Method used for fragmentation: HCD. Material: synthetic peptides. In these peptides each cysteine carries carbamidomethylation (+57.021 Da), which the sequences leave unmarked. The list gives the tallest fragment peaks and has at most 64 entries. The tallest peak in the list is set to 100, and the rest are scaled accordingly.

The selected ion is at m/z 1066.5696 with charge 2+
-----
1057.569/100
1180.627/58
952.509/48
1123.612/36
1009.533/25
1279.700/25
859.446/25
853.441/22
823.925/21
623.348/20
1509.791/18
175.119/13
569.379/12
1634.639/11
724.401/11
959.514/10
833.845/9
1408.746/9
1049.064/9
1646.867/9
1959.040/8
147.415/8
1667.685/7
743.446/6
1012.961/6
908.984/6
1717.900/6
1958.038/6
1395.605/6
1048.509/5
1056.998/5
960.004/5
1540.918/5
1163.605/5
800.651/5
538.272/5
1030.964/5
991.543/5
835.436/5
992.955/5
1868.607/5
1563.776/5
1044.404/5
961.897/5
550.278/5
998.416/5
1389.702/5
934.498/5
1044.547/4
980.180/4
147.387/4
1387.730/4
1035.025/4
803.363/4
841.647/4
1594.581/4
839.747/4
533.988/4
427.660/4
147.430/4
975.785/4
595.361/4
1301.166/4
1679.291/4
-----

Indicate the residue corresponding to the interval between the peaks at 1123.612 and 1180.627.
The gap is 57.015, which matches glycine (G), residue mass 57.021.

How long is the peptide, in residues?
21 residues long.

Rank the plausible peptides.
- ITTVAHTEVGPGPESSPVVVR (very high)

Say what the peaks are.
175.119: y1
569.379: y5
623.348: b6
724.401: b7
743.446: y7
823.925: y16^2
835.436: b8-H2O
853.441: b8
859.446: y17^2
908.984: y18^2
934.498: b9-H2O
952.509: b9
959.514: y19^2
1009.533: b10
1057.569: precursor-H2O^2
1123.612: y11
1163.605: b12
1180.627: y12
1279.700: y13
1389.702: b14
1408.746: y14
1509.791: y15
1563.776: b16
1646.867: y16
1717.900: y17
1958.038: b20
1959.040: b20 13C